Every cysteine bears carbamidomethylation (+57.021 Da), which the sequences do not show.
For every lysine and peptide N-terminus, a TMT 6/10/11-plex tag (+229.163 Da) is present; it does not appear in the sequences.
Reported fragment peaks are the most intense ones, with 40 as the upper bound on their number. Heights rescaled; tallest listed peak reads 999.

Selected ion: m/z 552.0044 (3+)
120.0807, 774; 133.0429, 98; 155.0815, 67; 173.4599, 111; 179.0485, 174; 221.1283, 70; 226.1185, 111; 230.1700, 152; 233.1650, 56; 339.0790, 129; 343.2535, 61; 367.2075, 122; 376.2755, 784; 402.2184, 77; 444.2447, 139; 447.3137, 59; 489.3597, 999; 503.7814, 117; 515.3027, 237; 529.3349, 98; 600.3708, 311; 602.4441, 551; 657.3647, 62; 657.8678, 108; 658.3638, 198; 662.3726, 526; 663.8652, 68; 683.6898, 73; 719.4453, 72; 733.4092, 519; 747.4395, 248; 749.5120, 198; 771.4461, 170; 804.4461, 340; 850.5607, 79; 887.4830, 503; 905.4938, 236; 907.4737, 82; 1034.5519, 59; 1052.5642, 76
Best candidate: GDLFAATFLIK, probability 99%
Mods: only the fixed ones
Mass error: +0.4 ppm
Bond coverage: 9 of 10
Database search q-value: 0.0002
Organism: Homo sapiens
Order not fixed by the main ion series: G1-D2
Peak assignments:
| m/z | ion |
|---|---|
| 120.0807 | imm. F |
| 230.1700 | tag ion |
| 376.2755 | y1 |
| 402.2184 | b2 |
| 489.3597 | y2 |
| 515.3027 | b3 |
| 602.4441 | y3 |
| 662.3726 | b4 |
| 733.4092 | b5 |
| 749.5120 | y4 |
| 804.4461 | b6 |
| 850.5607 | y5 |
| 887.4830 | b7-H2O |
| 905.4938 | b7 |
| 1034.5519 | b8-H2O |
| 1052.5642 | b8 |

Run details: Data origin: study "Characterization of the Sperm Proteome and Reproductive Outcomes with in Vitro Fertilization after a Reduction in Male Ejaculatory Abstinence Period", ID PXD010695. The material is from Homo sapiens. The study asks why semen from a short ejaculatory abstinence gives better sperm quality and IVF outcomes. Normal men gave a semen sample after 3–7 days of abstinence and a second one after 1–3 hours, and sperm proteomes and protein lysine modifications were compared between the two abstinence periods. Recorded for this sample: material: sperm from semen; clinical group: normal. The peptides result from digestion with trypsin. Acquired on Orbitrap Fusion with HCD.